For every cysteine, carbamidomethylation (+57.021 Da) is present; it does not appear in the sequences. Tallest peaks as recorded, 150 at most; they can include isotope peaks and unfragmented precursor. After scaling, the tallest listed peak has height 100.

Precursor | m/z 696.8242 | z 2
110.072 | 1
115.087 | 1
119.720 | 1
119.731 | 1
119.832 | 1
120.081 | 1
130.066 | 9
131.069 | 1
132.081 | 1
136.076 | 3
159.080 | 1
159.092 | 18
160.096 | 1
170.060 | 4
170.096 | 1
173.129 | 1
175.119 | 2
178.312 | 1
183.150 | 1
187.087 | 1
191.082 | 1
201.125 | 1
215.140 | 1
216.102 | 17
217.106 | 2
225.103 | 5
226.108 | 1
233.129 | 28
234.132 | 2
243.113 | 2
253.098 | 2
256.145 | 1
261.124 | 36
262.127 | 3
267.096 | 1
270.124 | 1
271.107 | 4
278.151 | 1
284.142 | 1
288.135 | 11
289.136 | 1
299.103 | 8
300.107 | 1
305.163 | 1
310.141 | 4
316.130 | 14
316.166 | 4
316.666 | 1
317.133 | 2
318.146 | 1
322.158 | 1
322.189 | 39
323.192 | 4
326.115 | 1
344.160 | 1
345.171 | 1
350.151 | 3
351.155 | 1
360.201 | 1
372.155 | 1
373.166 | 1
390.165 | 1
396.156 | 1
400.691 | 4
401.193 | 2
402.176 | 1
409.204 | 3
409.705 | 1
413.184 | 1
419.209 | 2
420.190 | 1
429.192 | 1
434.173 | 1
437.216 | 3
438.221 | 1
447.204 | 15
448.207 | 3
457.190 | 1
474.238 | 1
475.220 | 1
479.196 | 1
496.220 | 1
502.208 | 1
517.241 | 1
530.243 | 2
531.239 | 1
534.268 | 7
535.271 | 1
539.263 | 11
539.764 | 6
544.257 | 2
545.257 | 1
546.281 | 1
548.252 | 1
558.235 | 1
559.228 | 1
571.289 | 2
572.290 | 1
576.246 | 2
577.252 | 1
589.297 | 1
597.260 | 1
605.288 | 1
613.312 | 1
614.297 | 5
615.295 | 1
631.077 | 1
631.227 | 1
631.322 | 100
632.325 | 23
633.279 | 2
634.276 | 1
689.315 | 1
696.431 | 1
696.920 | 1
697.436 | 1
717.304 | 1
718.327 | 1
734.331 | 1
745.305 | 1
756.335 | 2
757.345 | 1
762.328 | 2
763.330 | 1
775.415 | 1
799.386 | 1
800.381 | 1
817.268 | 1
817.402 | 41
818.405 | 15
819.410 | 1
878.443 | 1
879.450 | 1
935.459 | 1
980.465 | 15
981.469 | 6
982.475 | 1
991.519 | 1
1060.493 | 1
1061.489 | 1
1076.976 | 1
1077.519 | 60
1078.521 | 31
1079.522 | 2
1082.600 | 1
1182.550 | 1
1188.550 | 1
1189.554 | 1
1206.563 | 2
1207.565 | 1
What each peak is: 175.119 y1 +R | 322.189 y2 +F | 437.216 y3 +D | 534.268 y4 +P | 631.322 y5 +P | 316.166 y5++ | 817.402 y6 +W | 409.204 y6++ | 980.465 y7 +Y | 1077.519 y8 +P | 539.263 y8++ | 1206.563 y9 +E | 316.130 b2 +WE | 413.184 b3 +P | 576.246 b4 +Y | 762.328 b5 +W | 305.163 y2-NH3 | 419.209 y3-H2O | 420.190 y3-NH3 | 517.241 y4-NH3 | 613.312 y5-H2O | 614.297 y5-NH3 | 799.386 y6-H2O | 800.381 y6-NH3 | 400.691 y6-NH3++ | 1060.493 y8-NH3 | 1188.550 y9-H2O | 558.235 b4-H2O | 288.135 a2 | 548.252 a4 | 734.331 a5 | 233.129 int. PY-CO | 256.145 int. WP-CO | 261.124 int. PY | 284.142 int. WP | 310.141 int. PPD | 322.158 int. YW-CO | 350.151 int. YW | 372.155 int. EPY-H2O | 390.165 int. EPY | 447.204 int. PYW | 496.220 int. WPPD | 544.257 int. PYWP | 756.335 int. PYWPPD | 120.081 F immonium | 136.076 Y immonium | 159.092 W immonium | 160.096 W immonium M+1 | 234.132 int. PY-CO M+1 | 262.127 int. PY M+1 | 289.136 a2 M+1 | 316.666 y5++ M+1 | 317.133 b2 M+1 | 323.192 y2 M+1 | 351.155 int. YW M+1 | 401.193 y6-NH3++ M+1 | 409.705 y6++ M+1 | 438.221 y3 M+1 | 448.207 int. PYW M+1 | 535.271 y4 M+1 | 539.764 y8++ M+1 | 545.257 int. PYWP M+1 | 577.252 b4 M+1 | 615.295 y5-NH3 M+1 | 632.325 y5 M+1 | 757.345 int. PYWPPD M+1 | 763.330 b5 M+1 | 818.405 y6 M+1 | 819.410 y6 M+2 | 981.469 y7 M+1 | 982.475 y7 M+2 | 1061.489 y8-NH3 M+1 | 1078.521 y8 M+1 | 1079.522 y8 M+2 | 1189.554 y9-H2O M+1 | 1207.565 y9 M+1
Top hit: WEPYWPPDFR (99%)
Mods: none
Chemical formula: C70H85N15O16
Calculated mass: 1391.6299 Da
Bonds covered: 9 of 9
Order not fixed by the main ion series: none

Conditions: Taxon: Homo sapiens. The sample: strain: HepG2; material: cells; genotype: ectopic expression of FLAG-tagged insulin receptor; extract: anti-FLAG immunoprecipitation of insulin receptor, on-bead trypsin digest. Digested with trypsin. Spectra from Orbitrap Fusion Lumos, fragmentation method HCD.